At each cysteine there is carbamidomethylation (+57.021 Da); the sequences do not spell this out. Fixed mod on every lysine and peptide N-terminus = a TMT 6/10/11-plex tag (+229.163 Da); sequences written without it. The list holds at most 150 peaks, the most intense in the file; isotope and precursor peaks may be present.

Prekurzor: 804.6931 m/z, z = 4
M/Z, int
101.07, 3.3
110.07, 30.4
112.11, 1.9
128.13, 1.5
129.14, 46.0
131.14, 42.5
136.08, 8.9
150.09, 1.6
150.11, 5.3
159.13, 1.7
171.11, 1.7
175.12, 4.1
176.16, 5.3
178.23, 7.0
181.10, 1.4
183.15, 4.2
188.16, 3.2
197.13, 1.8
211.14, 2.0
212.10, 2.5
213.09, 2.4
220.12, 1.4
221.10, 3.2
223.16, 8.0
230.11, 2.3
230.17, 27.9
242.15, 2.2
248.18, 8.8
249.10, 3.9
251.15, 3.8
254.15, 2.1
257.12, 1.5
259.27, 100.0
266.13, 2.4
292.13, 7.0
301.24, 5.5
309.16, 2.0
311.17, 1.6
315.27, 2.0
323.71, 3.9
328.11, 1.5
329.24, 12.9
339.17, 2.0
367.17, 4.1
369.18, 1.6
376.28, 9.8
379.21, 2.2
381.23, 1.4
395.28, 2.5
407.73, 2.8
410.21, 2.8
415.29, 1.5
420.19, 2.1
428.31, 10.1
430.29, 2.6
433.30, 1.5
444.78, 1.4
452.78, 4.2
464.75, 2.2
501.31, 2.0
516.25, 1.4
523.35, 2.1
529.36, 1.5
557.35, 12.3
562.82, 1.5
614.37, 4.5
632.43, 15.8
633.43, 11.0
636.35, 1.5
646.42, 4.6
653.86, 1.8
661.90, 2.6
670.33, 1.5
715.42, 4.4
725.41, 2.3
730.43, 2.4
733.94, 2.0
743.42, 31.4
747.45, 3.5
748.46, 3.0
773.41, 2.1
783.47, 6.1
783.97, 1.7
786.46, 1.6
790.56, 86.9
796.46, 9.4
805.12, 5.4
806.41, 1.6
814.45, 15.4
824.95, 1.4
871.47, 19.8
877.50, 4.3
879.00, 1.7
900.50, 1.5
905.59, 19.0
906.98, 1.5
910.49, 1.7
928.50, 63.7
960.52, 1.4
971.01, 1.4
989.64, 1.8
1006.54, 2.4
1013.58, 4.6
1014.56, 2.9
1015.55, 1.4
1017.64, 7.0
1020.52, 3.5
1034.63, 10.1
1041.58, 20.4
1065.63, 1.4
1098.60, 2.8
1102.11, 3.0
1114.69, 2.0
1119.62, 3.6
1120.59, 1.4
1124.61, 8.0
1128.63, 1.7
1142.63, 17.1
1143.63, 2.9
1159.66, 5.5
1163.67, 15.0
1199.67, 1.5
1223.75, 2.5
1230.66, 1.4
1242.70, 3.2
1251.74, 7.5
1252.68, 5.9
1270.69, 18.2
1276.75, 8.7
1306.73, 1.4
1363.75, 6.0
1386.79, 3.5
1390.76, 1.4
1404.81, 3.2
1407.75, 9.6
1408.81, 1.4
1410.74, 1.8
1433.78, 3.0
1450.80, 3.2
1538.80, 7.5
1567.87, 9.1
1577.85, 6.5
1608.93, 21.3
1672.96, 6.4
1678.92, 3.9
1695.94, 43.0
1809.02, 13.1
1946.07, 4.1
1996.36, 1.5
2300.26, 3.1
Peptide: VVEGEAGGITQHIGAYQIEEN(+0.98)GKK (high, 99%)
Mods: deamidation on N21 | Calculated monoisotopic mass: 3214.7442 Da | Intensity explained: 64% | Backbone bonds with an ion: 22 of 23 | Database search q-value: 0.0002 | From protein: Translation initiation factor IF-2 (infB, P17889) | Position in protein: 244-267 | Measured neutral mass: 3214.743 Da | Residues whose order the peaks leave open: G22-K23
Annotation: 790.56 [y_3], 928.50 [b_8], 129.14 [reporter ion], 1695.94 [y_11], 131.14 [reporter ion], 743.42 [b_5], 110.07 [imm. H], 230.17 [cleaved tag], 1041.58 [b_9], 871.47 [b_7], 905.59 [y_4], 1270.69 [b_11], 1142.63 [b_10], 814.45 [b_6], 1163.67 [y_6], 1809.02 [y_12], 329.24 [b_1], 557.35 [b_3], 1034.63 [y_5], 428.31 [b_2], 376.28 [y_1], 1407.75 [b_12], 1567.87 [y_9], 136.08 [imm. Y], 1276.75 [y_7], 1124.61 [b_10-H2O], 223.16 [int. HI-CO], 292.13 [int. YQ], 1577.85 [b_14], 1252.68 [b_11-H2O], 301.24 [a_1], 1013.58 [a_9], 614.37 [b_4], 715.42 [a_5], 1946.07 [y_13], 367.17 [int. TQH], 1678.92 [y_11-NH3], 251.15 [int. HI], 101.07 [imm. Q], 1404.81 [y_8], 1242.70 [a_11], 1143.63 [b_10 isotope], 212.10 [int. TQ-H2O], 266.13 [int. QH], 725.41 [b_5-H2O], 230.11 [int. TQ], 242.15 [int. QI], 379.21 [int. QHI], 420.19 [int. GAYQ], 171.11 [int. GI], 910.49 [b_8-H2O], 786.46 [a_6], 415.29 [int. GK], 128.13 [reporter ion], 529.36 [a_3], 900.50 [a_8], 824.95 [b_15++], 444.78 [y_4-NH3++]

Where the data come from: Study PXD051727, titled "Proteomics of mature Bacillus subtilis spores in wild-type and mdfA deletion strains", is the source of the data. Sample source (organism): Bacillus subtilis PY79. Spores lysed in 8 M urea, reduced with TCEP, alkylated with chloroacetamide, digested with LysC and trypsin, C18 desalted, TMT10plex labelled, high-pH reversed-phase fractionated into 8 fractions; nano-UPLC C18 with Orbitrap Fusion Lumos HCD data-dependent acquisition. The sample: strain: PY79; material: mature spores; extract: high pH reversed-phase peptide fraction; fraction: 4. Protease: trypsin.